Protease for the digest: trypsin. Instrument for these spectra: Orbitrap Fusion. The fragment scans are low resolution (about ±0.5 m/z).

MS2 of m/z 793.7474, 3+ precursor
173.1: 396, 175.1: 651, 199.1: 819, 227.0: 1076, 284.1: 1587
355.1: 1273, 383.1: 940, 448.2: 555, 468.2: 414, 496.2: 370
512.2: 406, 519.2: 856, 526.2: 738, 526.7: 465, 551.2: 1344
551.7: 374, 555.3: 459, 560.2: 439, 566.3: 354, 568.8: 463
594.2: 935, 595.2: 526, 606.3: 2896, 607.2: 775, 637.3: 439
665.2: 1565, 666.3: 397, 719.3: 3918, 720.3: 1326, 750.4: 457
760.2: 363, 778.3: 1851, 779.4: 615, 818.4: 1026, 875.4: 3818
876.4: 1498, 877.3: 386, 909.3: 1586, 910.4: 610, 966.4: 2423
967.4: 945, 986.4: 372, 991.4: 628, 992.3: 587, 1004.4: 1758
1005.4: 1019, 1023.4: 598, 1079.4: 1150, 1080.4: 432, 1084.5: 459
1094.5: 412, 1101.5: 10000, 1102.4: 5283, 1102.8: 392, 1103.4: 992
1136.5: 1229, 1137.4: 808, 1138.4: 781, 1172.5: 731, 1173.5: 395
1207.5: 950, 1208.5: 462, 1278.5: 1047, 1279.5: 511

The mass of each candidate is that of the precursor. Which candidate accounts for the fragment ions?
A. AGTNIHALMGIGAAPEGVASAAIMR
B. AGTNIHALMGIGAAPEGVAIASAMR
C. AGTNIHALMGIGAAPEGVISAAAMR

C

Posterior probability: 0.99
Assignments: 175.1: y1 | 448.2: y4 | 519.2: y5 | 606.3: y6 | 719.3: y7 | 818.4: y8 | 875.4: y9 | 1004.4: y10 | 1101.5: y11 | 551.2: y11 2+ | 1172.5: y12 | 594.2: b6 | 665.2: b7 | 778.3: b8 | 909.3: b9 | 1079.4: b11 | 1136.5: b12 | 568.8: b12 2+ | 1207.5: b13 | 1278.5: b14 | 986.4: y10-H2O | 1084.5: y11-NH3 | 566.3: a6 | 637.3: a7 | 750.4: a8 | 966.4: b10 or b21 2+ | 607.2: y6 isotope | 666.3: b7 isotope | 720.3: y7 isotope | 779.4: b8 isotope | 876.4: y9 isotope | 910.4: b9 isotope | 1005.4: y10 isotope | 1080.4: b11 isotope | 1102.4: y11 isotope | 1137.4: b12 isotope | 1173.5: y12 isotope | 1208.5: b13 isotope | 1279.5: b14 isotope